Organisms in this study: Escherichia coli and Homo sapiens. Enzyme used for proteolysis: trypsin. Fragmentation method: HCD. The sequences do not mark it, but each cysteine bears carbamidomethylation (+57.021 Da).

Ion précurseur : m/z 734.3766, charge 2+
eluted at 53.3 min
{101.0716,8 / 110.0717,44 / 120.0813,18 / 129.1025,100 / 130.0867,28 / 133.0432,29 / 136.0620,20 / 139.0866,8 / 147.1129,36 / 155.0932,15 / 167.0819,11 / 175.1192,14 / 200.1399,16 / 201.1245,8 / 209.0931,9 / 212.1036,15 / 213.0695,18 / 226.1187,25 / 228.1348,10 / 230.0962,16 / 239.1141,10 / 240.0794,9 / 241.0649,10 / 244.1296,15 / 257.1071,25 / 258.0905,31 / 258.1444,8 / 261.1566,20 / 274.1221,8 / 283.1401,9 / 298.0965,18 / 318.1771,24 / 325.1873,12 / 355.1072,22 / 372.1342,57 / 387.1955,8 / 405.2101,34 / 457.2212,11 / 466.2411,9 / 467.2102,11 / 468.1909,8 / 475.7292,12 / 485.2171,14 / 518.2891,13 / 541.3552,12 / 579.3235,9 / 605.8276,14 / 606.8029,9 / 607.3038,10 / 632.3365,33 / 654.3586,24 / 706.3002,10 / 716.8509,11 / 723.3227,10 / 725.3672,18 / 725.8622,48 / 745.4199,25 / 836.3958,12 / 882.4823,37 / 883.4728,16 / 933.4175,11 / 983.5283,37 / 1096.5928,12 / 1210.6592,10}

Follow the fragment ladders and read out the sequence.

Converting the precursor at m/z 734.3766 (2+) to neutral mass gives 1466.739 Da.

y ladder, read from the C-terminal end, beginning with water plus a proton (19.018):
y1 147.1129: +128.0951 = K
y2 261.1566: +114.0437 = N
y3 318.1771: +57.0205 = G
y4 405.2101: +87.0330 = S
y5 518.2891: +113.0790 = L/I
y6 632.3365: +114.0474 = N
y7 745.4199: +113.0834 = L/I
y8 882.4823: +137.0624 = H
y9 983.5283: +101.0460 = T
y11 1210.6592: +227.1309 = possibly A + R, or L/I + N, or Q + V
Mass difference, last y ion to MH+: 257.09 = possibly C(+57.02) + P, or E + Q

b ladder (N-terminus first), start = proton (1.007):
b2 258.0905: +257.0832 = possibly C(+57.02) + P, or E + Q
b3 372.1342: +114.0437 = N
b4 485.2171: +113.0829 = L/I
b6 723.3227: +238.1056 = possibly H + T

Reading, N- to C-terminus: [257.0832]NLTHLNLSGNK (unresolved stretches are given as masses). L is written for L/I.

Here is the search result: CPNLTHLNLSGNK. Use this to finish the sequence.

The gap of 257.0832 is C(+57.02)P, calculated 257.083.
The peptide's calculated mass is 1466.730 Da.

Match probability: 99%
Peak assignments: 147.1129 y1, 261.1566 y2, 318.1771 y3, 405.2101 y4, 518.2891 y5, 632.3365 y6, 745.4199 y7, 882.4823 y8, 983.5283 y9, 1210.6592 y11, 605.8276 y11 2+, 654.3586 y12 2+, 258.0905 b2, 372.1342 b3, 485.2171 b4, 723.3227 b6, 475.7292 b8 2+, 129.1025 y1-H2O, 130.0867 y1-NH3, 244.1296 y2-NH3, 387.1955 y4-H2O, 240.0794 b2-H2O, 355.1072 b3-NH3, 467.2102 b4-H2O, 468.1909 b4-NH3, 706.3002 b6-NH3, 933.4175 b8-NH3, 133.0432 a1, 230.0962 a2, 457.2212 a4, 725.3672 prec-H2O 2+, 725.8622 prec-NH3 2+, 200.1399 NL-CO internal, 201.1245 LS internal, 212.1036 PN internal, 228.1348 NL internal, 239.1141 TH internal, 258.1444 LSG internal, 325.1873 PNL internal, 466.2411 NLTH internal, 110.0717 H immonium